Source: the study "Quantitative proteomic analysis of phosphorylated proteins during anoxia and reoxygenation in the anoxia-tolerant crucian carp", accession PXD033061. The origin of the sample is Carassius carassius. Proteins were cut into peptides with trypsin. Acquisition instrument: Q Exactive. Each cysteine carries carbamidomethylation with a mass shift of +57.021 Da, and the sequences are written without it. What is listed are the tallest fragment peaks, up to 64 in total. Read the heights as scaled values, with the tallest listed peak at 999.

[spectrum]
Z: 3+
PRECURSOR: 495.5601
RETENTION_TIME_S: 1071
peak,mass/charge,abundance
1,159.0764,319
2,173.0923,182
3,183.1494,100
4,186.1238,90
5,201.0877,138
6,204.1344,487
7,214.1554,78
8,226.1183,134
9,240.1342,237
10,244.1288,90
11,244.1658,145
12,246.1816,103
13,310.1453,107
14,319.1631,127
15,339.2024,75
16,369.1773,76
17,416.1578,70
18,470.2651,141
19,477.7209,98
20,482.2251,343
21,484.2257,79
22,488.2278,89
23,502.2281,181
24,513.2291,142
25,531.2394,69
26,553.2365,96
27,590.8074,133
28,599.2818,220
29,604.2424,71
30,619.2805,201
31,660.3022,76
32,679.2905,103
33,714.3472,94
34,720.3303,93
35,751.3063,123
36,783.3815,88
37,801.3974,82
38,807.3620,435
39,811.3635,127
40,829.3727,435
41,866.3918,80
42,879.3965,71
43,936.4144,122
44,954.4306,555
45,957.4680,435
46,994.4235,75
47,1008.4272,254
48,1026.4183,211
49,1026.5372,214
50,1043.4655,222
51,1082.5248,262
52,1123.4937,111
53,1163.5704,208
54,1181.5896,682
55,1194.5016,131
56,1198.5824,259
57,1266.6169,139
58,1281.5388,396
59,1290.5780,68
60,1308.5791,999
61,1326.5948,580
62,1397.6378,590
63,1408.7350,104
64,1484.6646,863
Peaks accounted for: {"1308.58": "y11-H2O", "1484.66": "precursor", "1397.64": "y12", "1326.59": "y11", "954.43": "y8", "204.13": "y2", "807.36": "y7", "1281.54": "b11", "482.23": "y4", "159.08": "b2", "1082.52": "y9", "599.28": "y10++", "619.28": "y5", "173.09": "int(AE-CO)", "502.23": "b9++", "513.23": "b5-H2O", "201.09": "int(AE)", "319.16": "y3", "936.41": "y8-H2O", "310.15": "y5++", "477.72": "y8++", "720.33": "y6", "186.12": "y2-H2O", "244.13": "int(DK)", "866.39": "b8", "660.30": "b6-H2O", "416.16": "int(HYD)", "531.24": "b5"}
Top candidate: SAEDKFSTHYDGK 0.99
Modifications: none
Backbone bonds with an ion: 11 of 12
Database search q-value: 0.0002